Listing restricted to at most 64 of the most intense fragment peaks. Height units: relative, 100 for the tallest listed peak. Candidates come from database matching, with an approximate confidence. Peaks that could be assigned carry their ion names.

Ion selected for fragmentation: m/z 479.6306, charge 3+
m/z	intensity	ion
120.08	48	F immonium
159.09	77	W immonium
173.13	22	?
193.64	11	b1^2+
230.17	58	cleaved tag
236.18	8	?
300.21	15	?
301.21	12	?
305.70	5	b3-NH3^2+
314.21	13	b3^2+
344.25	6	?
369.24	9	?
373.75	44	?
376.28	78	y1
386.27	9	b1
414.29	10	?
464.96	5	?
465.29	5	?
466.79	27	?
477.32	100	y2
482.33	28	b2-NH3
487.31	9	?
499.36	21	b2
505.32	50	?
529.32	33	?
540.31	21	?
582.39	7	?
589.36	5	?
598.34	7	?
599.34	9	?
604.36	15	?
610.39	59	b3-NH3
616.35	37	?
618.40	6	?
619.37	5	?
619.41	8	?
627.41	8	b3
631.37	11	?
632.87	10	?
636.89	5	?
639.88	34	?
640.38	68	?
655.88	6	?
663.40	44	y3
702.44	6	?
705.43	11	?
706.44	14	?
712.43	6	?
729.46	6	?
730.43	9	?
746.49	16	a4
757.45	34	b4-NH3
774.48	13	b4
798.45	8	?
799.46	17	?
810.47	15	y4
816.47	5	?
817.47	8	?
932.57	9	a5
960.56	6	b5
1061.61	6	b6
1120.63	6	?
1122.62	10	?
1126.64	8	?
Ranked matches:
1) (+229.16)-RLQFWTK(+229.16) (prob. 0.99)
PTMs: a TMT 6/10/11-plex tag on the N-terminus and a TMT 6/10/11-plex tag on K7
Formula: C63[13C]8H111N15[15N]2O14
Bonds covered: 6 of 6
Order taken from the database: none

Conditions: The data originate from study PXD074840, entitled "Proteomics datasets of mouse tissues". Material from Mus musculus was analysed. Conditions of this sample: strain: C57BL/6N; sex: male and female mixed in TMT set. The proteins underwent trypsin digestion. Acquired on Orbitrap Exploris 240 with HCD.